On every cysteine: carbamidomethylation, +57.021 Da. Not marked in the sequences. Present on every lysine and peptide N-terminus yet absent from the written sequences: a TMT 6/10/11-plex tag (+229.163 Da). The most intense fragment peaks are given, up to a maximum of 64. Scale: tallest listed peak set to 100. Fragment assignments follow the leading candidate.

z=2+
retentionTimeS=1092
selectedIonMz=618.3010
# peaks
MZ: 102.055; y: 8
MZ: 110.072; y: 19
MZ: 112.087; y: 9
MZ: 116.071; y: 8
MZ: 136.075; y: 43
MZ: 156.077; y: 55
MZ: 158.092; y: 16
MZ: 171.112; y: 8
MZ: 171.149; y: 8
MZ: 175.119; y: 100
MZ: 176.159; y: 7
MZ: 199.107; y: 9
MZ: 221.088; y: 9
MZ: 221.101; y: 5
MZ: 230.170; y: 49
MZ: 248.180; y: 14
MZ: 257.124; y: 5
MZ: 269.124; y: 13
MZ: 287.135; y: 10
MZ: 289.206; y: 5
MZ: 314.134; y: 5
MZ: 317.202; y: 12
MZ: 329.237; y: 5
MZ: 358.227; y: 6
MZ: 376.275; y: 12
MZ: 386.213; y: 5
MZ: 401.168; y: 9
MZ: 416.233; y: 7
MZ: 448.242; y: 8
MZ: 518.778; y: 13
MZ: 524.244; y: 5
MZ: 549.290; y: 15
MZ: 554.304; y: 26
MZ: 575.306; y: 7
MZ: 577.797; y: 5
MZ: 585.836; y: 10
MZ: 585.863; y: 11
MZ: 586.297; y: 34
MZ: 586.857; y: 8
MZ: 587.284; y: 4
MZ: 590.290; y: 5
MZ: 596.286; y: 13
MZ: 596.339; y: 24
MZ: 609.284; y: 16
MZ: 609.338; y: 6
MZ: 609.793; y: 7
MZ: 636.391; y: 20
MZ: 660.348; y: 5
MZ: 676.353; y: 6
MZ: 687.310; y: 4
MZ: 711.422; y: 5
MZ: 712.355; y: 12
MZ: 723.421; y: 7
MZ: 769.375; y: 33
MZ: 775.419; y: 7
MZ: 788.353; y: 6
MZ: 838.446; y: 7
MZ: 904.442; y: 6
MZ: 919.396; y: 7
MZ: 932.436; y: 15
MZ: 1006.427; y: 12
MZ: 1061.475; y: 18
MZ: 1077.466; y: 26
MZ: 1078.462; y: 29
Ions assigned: 175.119 y1, 524.244 y4, 687.310 y5, 788.353 y6, 919.396 y7, 317.202 b1, 448.242 b2, 549.290 b3, 712.355 b4, 769.375 b5, 932.436 b6, 1061.475 b7, 158.092 y1-NH3, 287.135 y2-NH3, 289.206 a1, 904.442 a6, 102.055 immonium E, 112.087 immonium R-NH3, 136.075 immonium Y, 230.170 intact tag
Peptide: SMTYGYER
Confidence: 0.99
Alternative assignments: none close
Mods: only the fixed ones | Molecular formula: C51[13C]4H83N12[15N]O17S | Calculated mass: 1234.5855 Da | Intensity explained: 42% | Bond coverage: 7 of 7 | Protein: Dehydratase (DQK91_08020, A0A6P1ZIX0) | Protein positions: 79-86 | Taxon: Oceanidesulfovibrio marinus | Neutral mass: 1234.587 Da | Stretches of unproven order: none

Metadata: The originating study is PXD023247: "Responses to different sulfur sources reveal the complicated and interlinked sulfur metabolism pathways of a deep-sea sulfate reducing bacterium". The sample was prepared from Oceanidesulfovibrio marinus. Sample details: run type: fraction series; strain: CS1; material: cells. Cleaved with trypsin. Precursors were fragmented using HCD; instrument: Q Exactive Plus.